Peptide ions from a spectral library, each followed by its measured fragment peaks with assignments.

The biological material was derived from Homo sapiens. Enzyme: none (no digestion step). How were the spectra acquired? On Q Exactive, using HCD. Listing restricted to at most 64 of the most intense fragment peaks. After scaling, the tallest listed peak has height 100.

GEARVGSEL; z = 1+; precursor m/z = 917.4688
731.4034 -- 100 [y7]
854.4717 -- 70
343.1972 -- 50
804.3825 -- 33
101.9428 -- 33
101.9349 -- 19
786.3690 -- 15 [b8]
900.4492 -- 12 [prec-NH3]
102.0542 -- 12 [imm(E)]
414.2094 -- 8 [b4]
226.1191 -- 8
557.2168 -- 7
102.0462 -- 7
229.3631 -- 6
882.4324 -- 6
496.2579 -- 6
899.4558 -- 6 [prec-H2O]
599.2666 -- 5
129.1025 -- 5
397.1841 -- 5 [b4-NH3]
942.5597 -- 4
97.0717 -- 4
374.2394 -- 4
468.2546 -- 4
246.1450 -- 4
504.2669 -- 4 [y5]
240.1349 -- 4
769.3515 -- 4 [b8-NH3]
618.3263 -- 3
539.2134 -- 3
714.3788 -- 3 [y7-NH3]
725.4274 -- 3
81.2682 -- 3
326.1700 -- 3
544.3059 -- 3
94.9425 -- 2
558.3237 -- 2
84.0816 -- 2
70.0660 -- 2
101.9755 -- 2
513.2791 -- 1 [b5]
101.9040 -- 1
147.1015 -- 1
562.7618 -- 1
891.4626 -- 1
553.2745 -- 1 [b6-NH3]
356.2290 -- 1
837.4418 -- 1
640.3005 -- 1 [b7-NH3]
526.2885 -- 1
575.2319 -- 1
228.1347 -- 1
753.4240 -- 1
827.4447 -- 1
454.2408 -- 1
613.8224 -- 1
272.1347 -- 1
758.3815 -- 1 [a8]
562.2570 -- 1
903.4498 -- 1
239.1508 -- 1
486.2592 -- 1 [y5-H2O]
229.4887 -- 1
356.1467 -- 1
Probability: 0.95